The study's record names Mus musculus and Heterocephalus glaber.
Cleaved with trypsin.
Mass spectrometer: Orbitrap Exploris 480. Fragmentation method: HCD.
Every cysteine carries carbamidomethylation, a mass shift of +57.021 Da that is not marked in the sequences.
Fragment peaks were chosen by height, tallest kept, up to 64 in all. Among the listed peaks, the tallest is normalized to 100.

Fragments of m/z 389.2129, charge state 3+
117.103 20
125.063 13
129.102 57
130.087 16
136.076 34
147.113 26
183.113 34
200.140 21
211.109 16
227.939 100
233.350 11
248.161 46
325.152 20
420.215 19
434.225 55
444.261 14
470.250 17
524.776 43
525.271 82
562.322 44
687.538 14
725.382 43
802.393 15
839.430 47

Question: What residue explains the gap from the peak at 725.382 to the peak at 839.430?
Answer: The difference is 114.048, which corresponds to asparagine (N), residue mass 114.043.

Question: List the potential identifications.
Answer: VQVNYKGETK
Confidence: confident, 99%

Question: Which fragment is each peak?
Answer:
- 147.113: y1
- 248.161: y2
- 434.225: y4
- 562.322: y5
- 725.382: y6
- 839.430: y7
- 420.215: y7++
- 129.102: y1-H2O
- 130.087: y1-NH3
- 524.776: y9-H2O++
- 525.271: y9-NH3++
- 211.109: b2-NH3
- 200.140: a2
- 136.076: immonium Y

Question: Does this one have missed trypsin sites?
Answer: 1 missed, following K6.

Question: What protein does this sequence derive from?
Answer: Heat shock 70 kDa protein 1B (LOC101700637, A0AAX6PA99, Heterocephalus glaber), residues 103 to 112 (other genes whose proteins hold it: 1).

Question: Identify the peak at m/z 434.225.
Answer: Ion y4 is the peak at m/z 434.225: the last 4 residues (GETK), charge 1+.

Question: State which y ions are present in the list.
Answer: y1, y2, y4, y5, y6 and y7.